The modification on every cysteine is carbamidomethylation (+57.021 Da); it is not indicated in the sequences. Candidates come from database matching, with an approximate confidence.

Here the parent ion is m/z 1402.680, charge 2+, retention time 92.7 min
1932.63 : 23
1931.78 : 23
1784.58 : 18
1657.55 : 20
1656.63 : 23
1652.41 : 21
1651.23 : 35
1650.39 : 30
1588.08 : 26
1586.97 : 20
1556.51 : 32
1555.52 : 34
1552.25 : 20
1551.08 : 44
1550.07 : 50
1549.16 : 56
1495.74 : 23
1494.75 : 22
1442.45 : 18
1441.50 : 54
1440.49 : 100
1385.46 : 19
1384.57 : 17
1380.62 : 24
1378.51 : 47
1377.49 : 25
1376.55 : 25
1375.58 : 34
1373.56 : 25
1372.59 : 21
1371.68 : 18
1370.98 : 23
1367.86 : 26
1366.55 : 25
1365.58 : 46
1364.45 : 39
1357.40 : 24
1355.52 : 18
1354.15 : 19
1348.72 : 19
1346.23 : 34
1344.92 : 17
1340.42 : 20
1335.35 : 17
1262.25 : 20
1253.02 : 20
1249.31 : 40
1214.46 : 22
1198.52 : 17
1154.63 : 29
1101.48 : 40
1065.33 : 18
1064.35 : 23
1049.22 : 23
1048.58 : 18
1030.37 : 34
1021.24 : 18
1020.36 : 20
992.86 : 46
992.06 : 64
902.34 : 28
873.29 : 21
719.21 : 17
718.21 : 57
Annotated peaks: y(7) at 718.21; y(9) at 902.34; y(10) at 1030.37; y(11) at 1101.48; y(12) at 1214.46; y(14) at 1440.49; y(15) at 1555.52; y(16) at 1656.63; y(17) at 1784.58; y(18) at 1931.78; y(25)^2+ at 1344.92; b(8) at 873.29; b(9) at 1020.36; b(11) at 1249.31; b(12) at 1364.45; y(7) isotope at 719.21; y(14) isotope at 1441.50; y(15) isotope at 1556.51; y(16) isotope at 1657.55; y(18) isotope at 1932.63
First choice: DSNLMAQLFQTDPELAQAISGGDLNR [90%]
Modified residues: none
Molecular formula: C118H190N34O43S
Theoretical neutral mass: 2803.3447 Da
Intensity explained: 36%
Residues the ladder does not order: S2-L8, P13-E14, A18-I19, S20-R26

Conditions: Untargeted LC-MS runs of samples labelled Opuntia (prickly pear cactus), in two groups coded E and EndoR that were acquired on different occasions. Proteins were subjected to digestion with trypsin. Fragmentation method: CID. Fragment tolerance: 0.5 m/z.